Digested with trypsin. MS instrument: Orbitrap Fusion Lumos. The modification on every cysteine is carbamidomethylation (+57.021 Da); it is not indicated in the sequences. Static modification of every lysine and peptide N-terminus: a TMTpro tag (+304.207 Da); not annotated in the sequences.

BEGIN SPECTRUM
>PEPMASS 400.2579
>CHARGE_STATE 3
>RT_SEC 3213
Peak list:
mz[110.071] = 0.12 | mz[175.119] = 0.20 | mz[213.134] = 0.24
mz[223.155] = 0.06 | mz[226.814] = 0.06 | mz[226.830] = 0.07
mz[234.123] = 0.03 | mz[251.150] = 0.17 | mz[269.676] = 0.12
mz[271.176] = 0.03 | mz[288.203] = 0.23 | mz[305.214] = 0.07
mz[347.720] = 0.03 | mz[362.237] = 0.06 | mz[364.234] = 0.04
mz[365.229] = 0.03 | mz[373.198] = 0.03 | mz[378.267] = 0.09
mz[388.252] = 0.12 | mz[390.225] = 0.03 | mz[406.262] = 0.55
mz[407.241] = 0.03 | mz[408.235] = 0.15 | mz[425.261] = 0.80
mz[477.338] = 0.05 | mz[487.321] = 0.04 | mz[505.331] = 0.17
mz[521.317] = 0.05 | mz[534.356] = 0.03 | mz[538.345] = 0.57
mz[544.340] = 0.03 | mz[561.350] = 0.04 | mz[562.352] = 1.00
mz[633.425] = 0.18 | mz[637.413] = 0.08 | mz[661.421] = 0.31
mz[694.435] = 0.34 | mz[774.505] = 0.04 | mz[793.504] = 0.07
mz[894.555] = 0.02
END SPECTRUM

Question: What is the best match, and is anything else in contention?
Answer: TVGVIHLR
Confidence: 0.99
Other contenders: none found

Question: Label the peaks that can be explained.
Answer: imm H (110.07) | y1 (175.12) | y3 2+ (213.13) | int(IH-CO) (223.16) | int(IH) (251.15) | y4 2+ (269.68) | y2-NH3 (271.18) | y2 (288.20) | tag ion (305.21) | y6 2+ (347.72) | int(IHL) (364.23) | a1 (378.27) | b1 (406.26) | int(GVIH) (407.24) | y3-NH3 (408.24) | y3 (425.26) | a2 (477.34) | b2-H2O (487.32) | b2 (505.33) | y4-NH3 (521.32) | a3 (534.36) | y4 (538.35) | b3-H2O (544.34) | b3 (562.35) | a4 (633.43) | y5 (637.41) | b4 (661.42) | y6 (694.44) | b5 (774.51) | y7 (793.50)

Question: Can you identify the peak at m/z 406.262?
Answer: It is b1 at m/z 406.262: the first residue (T), charge 1+.